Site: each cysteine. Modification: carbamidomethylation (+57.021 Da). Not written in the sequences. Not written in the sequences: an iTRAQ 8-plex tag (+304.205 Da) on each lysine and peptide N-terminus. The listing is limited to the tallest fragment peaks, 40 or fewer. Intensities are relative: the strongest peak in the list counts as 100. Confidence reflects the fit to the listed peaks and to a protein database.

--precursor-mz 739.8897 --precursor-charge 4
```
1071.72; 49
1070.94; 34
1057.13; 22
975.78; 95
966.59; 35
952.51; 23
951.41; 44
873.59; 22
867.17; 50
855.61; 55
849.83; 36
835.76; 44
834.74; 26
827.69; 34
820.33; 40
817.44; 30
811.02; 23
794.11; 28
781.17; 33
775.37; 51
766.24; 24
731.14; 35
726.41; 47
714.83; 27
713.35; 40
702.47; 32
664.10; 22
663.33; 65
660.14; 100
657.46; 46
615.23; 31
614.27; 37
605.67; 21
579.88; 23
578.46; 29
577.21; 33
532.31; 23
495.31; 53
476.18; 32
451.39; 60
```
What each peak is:
y4 476.18
y5 +T 577.21
y8 +SGV 820.33
y9 +M 951.41
y19++ 975.78
y20++ +Y 1057.13
b2 +LN 532.31
b12++ 817.44
b13++ +V 867.17
y9 iso1 952.51
Sequence: LNQPSYGDLNNLVSSVMSGVTTSLR (prob. 90%)
Formula: C119[13C]7H210N35[15N]O43S
Calculated mass: 2955.5278 Da
Precursor mass error: +0.6 ppm
Bonds covered: 9 of 24
Protein's organism: Saccharomyces cerevisiae

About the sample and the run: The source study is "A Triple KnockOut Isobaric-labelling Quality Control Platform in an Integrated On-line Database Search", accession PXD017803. Species of origin: Saccharomyces cerevisiae. Yeast digests labelled with TMTpro following the SL-TMT protocol; analysed on Orbitrap Fusion/Fusion Lumos by real-time search SPS-MS3 or high-resolution MS2. The digesting enzyme was trypsin. The method of fragmentation was CID. Fragments were measured at unit resolution, so match them within 0.5 m/z.